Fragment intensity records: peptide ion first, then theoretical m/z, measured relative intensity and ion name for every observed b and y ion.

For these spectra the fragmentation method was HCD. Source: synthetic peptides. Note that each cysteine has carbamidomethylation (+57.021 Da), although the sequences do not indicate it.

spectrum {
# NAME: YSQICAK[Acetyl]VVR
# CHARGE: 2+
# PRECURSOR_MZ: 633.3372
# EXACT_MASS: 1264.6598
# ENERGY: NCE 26
# mass Intensity Annotation
175.12 10 y1
251.10 8 b2
274.19 10 y2
373.26 12 y3
379.16 23 b3
387.72 7 y6²⁺
444.26 4 y7²⁺
492.25 9 b4
508.29 12 y8²⁺
543.36 13 y4
551.81 10 y9²⁺
614.40 23 y5
652.28 2 b5
723.31 1 b6
774.43 100 y6
887.51 59 y7
893.42 3 b7
992.49 2 b8
1015.57 15 y8
1091.56 1 b9
1102.60 8 y9
}

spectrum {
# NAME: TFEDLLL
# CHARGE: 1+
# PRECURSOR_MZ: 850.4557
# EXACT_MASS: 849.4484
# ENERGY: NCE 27
# mass Intensity Annotation
249.12 39 b2
378.17 19 b3
493.19 82 b4
606.28 100 b5
719.36 39 b6
}

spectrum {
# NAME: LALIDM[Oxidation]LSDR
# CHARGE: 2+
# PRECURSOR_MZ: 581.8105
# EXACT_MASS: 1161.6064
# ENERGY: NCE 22
# mass Intensity Annotation
185.13 43 b2
290.15 3 y2
298.21 53 b3
377.18 10 y3
411.30 20 b4
433.21 7 y7²⁺
489.75 100 y8²⁺
525.27 13 y9²⁺
526.32 3 b5
637.30 13 y5
752.32 67 y6
865.41 47 y7
978.49 30 y8
1049.53 7 y9
}

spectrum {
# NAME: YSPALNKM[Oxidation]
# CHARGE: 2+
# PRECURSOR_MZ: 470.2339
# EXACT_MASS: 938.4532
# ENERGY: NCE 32
# mass Intensity Annotation
166.05 8 y1
251.10 17 b2
294.15 14 y2
345.19 100 y6²⁺
388.70 6 y7²⁺
408.19 15 y3
521.28 28 y4
592.31 37 y5
689.37 36 y6
776.40 4 y7
}